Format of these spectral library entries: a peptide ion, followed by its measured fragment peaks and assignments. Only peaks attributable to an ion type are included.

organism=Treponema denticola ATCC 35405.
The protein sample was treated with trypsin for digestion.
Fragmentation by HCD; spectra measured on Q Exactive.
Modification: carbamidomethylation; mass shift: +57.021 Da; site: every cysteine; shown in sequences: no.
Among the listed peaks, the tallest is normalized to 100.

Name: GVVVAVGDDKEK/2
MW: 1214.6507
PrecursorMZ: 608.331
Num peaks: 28
129.102 100 a2
130.086 14 y1-NH3
143.118 14 int VA-CO
147.113 30 y1
157.097 41 b2
171.113 17 int VA
171.150 27 int VV-CO
199.144 15 int VV
228.134 11 int AVG
256.166 68 b3
258.145 12 y2-H2O
270.182 9 int VVA
276.154 10 y2
327.203 20 int VAVG
327.240 5 a4
355.236 8 b4
387.150 9 int VGDD
398.277 7 a5
404.252 20 y3
416.180 5 int GDDK
426.271 9 b5
519.278 20 y4
634.305 5 y5
691.326 40 y6
790.394 33 y7
861.432 57 y8
960.502 23 y9
1059.577 5 y10
Probability correct: 0.99

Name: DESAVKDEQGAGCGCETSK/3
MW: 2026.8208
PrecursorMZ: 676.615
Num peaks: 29
129.066 7 int GA
129.102 100 y1-H2O
130.086 20 y1-NH3
133.043 14 imm(C(cam))
147.113 31 y1
159.077 7 int SA
217.082 72 a2
218.060 13 int GC
228.170 6 int VK
234.145 14 y2
244.130 6 int KD
245.077 42 b2
314.098 18 b3-H2O
332.108 12 b3
335.193 21 y3
385.135 17 b4-H2O
403.146 8 b4
421.162 3 y7(2+)
446.225 3 y4-H2O
464.235 9 y4
624.265 6 y5
681.287 36 y6
841.314 11 y7
874.379 3 b8
898.339 39 y8
969.371 6 y9
1026.399 16 y10
1137.425 5 y11-NH3
1398.537 8 y13
Probability correct: 0.99